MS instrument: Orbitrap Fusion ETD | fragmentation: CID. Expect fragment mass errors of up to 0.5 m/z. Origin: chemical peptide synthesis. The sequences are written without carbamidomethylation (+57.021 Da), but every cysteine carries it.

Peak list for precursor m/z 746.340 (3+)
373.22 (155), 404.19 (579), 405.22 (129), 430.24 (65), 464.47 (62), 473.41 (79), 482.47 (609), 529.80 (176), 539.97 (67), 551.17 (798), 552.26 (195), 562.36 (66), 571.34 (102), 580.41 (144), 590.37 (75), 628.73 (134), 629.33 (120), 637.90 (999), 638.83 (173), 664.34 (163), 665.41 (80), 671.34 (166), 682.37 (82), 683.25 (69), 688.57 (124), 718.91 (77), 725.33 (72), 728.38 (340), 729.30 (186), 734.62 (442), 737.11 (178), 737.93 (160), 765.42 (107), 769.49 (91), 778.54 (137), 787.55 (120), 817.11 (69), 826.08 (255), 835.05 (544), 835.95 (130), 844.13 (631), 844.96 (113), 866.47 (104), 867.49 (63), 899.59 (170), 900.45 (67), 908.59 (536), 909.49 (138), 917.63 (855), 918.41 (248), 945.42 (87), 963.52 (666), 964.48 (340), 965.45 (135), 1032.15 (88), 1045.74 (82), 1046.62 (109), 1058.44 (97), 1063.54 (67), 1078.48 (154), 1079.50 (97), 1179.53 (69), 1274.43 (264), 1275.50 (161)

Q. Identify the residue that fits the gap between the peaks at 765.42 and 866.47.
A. Taking the difference yields 101.05, in agreement with threonine (T), residue mass 101.05.

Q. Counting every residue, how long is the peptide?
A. 21 residues long.

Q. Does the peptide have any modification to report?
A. Nope.

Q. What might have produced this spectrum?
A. SSPSHSTTSGETDPTTIFPCK
Certainty: 99%
Lower-ranked matches: -

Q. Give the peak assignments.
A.
y_3+ 404.19
y_3+ isotope 405.22
y_8++ 482.47
b_11++ 529.80
y_9++ 539.97
y_4+ 551.17
y_4+ isotope 552.26
b_12-H2O++ 571.34
b_12++ 580.41
y_10++ 590.37
b_13-H2O++ 628.73
b_13++ 637.90
y_5+ 664.34
y_5+ isotope 665.41
y_19+++ 688.57
b_15++ 737.11
y_6+ 765.42
b_16-H2O++ 778.54
b_16++ 787.55
b_17-H2O++ 835.05
b_17++ 844.13
y_7+ 866.47
y_7+ isotope 867.49
b_18-H2O++ 908.59
b_18++ 917.63
y_8+ 963.52
y_8+ isotope 964.48
y_19++ 1032.15
b_11+ 1058.44
y_9+ 1078.48
y_9+ isotope 1079.50
y_10+ 1179.53
b_13+ 1274.43
b_13+ isotope 1275.50

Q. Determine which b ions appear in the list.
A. b11, b12, b13, b15, b16, b17 and b18.